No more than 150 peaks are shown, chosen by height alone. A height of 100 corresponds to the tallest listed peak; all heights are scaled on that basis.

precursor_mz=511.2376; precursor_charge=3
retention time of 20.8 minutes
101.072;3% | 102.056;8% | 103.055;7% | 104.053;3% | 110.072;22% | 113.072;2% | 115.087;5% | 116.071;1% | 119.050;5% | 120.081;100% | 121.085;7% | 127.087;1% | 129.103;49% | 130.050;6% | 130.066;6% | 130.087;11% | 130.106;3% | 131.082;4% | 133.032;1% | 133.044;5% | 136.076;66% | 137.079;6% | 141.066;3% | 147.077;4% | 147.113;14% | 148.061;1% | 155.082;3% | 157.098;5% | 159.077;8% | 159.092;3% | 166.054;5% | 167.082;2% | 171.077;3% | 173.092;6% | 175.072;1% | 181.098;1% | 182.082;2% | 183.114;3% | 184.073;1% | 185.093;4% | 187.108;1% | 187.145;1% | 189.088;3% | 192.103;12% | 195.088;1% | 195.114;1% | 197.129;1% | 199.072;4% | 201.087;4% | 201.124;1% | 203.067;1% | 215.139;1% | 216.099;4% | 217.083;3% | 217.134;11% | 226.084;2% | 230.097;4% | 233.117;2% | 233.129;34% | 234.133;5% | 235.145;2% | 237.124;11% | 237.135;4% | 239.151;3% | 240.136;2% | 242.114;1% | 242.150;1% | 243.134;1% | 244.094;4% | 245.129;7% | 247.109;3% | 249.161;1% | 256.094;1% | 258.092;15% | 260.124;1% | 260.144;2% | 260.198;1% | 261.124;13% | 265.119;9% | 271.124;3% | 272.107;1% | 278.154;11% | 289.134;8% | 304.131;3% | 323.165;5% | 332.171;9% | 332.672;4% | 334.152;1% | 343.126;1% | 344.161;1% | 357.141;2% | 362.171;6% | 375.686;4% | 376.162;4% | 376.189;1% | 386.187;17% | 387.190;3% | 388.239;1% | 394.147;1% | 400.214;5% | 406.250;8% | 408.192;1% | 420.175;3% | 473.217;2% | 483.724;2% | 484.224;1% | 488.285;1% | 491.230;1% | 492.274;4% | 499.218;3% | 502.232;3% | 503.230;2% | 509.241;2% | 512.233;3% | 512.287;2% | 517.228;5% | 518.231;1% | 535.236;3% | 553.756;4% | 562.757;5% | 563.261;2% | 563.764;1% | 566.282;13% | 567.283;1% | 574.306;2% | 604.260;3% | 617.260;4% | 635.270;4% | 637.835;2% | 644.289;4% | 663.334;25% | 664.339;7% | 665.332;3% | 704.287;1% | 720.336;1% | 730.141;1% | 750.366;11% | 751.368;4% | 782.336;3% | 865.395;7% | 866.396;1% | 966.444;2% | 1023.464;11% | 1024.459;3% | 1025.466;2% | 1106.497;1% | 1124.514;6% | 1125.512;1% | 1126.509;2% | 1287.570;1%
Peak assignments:
  104.05 imm. M
  120.08 imm. F
  121.09 imm. F 13C
  129.10 y1-H2O+
  130.09 y1-NH3+
  131.08 int. TG-CO
  133.04 imm. C(cam)
  136.08 imm. Y
  137.08 imm. Y 13C
  141.07 int. TG-H2O
  147.11 y1+
  157.10 int. SP-CO
  159.08 int. TG
  167.08 int. SP-H2O
  175.07 int. DS-CO
  185.09 int. SP
  189.09 int. TD-CO
  195.11 y3-NH3++
  199.07 int. TD-H2O
  203.07 int. DS
  217.08 int. TD
  217.13 a2+
  230.10 int. PC(cam)-CO
  237.12 int. YT-CO
  242.11 int. TGT-H2O
  245.13 b2+
  247.11 int. YT-H2O
  258.09 int. PC(cam)
  260.12 int. TGT
  260.14 y2-H2O+
  261.12 y2-NH3+
  265.12 int. YT
  278.15 y2+
  289.13 int. C(cam)K
  332.17 y5++
  332.67 y5++ 13C
  344.16 int. PYT-H2O
  362.17 int. PYT
  375.69 y6++
  376.19 y6++ 13C
  386.19 int. PC(cam)K
  387.19 int. PC(cam)K 13C
  388.24 y3-H2O+
  406.25 y3+
  408.19 b3+
  420.18 int. C(cam)KM
  473.22 int. SPC(cam)K
  483.72 y8++
  484.22 y8++ 13C
  491.23 b4-H2O+
  509.24 b4+
  517.23 int. PC(cam)KM
  518.23 int. PC(cam)KM 13C
  553.76 y10-H2O++
  562.76 y10++
  563.26 y10++ 13C
  563.76 y10++ 13C2
  566.28 y4+
  567.28 y4+ 13C
  635.27 int. PYTGTD
  644.29 y11++
  663.33 y5+
  664.34 y5+ 13C
  750.37 y6+
  751.37 y6+ 13C
  782.34 b7+
  865.40 y7+
  866.40 y7+ 13C
  966.44 y8+
  1023.46 y9+
  1024.46 y9+ 13C
  1025.47 y9+ 13C2
  1106.50 y10-H2O+
  1124.51 y10+
  1125.51 y10+ 13C
  1126.51 y10+ 13C2
  1287.57 y11+
Best candidate: FPYTGTDSPC(cam)KMK - near certain, 99%
PTMs: carbamidomethylation on C10
Elemental formula: C67H102N16O21S2
Mass error: +4.1 ppm
Bond coverage: 11 of 12
Species: Homo sapiens

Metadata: The biological material was derived from Homo sapiens. Recorded for this sample: strain: EBV-transformed B-lymphoblastoid cell line; material: cells; medium: RPMI with 10% fetal calf serum; extract: HLA-DQ bound peptides, anti-DQ affinity purification and acid elution; method: nano-LC C18, Q Exactive data-dependent acquisition, positive mode. Fragmentation method: HCD.